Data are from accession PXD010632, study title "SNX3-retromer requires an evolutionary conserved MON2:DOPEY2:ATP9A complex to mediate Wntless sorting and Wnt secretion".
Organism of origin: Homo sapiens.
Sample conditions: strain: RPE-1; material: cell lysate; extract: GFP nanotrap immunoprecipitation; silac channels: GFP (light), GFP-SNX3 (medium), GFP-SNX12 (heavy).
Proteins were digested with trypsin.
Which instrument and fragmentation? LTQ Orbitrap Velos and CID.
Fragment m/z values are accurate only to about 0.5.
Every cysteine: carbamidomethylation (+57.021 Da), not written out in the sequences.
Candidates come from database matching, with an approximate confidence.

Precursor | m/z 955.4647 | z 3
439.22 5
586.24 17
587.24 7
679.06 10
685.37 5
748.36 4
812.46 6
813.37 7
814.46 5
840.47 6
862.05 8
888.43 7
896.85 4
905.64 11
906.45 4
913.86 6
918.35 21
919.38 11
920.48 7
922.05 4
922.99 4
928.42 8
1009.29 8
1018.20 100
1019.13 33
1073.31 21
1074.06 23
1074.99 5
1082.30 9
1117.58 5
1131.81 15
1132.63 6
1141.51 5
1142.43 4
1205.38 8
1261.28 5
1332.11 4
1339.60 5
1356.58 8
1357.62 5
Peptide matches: {"QAQQM[Oxidation]VQPQSPVAVSQSK[Label:13C(6)15N(2)]PGCYDNGK[Label:13C(6)15N(2)]": "90%"}
Modified residues: oxidation on M5, a heavy SILAC label on K18 and a heavy SILAC label on K26 | Formula: C106[13C]12H190N32[15N]4O42S2 | Monoisotopic mass: 2863.3564 Da | Matched intensity: 64% | Backbone bonds with an ion: 9 of 25 | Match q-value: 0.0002 | Protein match: Fibronectin (FN1, P02751) | Protein positions: 32-57 | Species: Homo sapiens | Observed mass: 2863.372 Da | Stretches of unproven order: Q1-Q4, P8-Q9, P11-V14, S15-Q16, S17-K18, P19-K26
Fragment annotation:
- 918.35: y8
- 1141.51: y10
- 1356.58: y12
- 862.05: y16++
- 905.64: y17++
- 1018.20: y19++
- 1082.30: y20++
- 1131.81: y21++
- 1205.38: y22++
- 1339.60: y12-NH3
- 1073.31: y20-H2O++
- 439.22: b4-NH3
- 685.37: b6-NH3
- 812.46: b7-H2O
- 586.24: b5-NH3 or y5-H2O
- 679.06: y12++ or y19+++
- 1009.29: y19-H2O++ or y19-NH3++
- 919.38: y8 isotope
- 1357.62: y12 isotope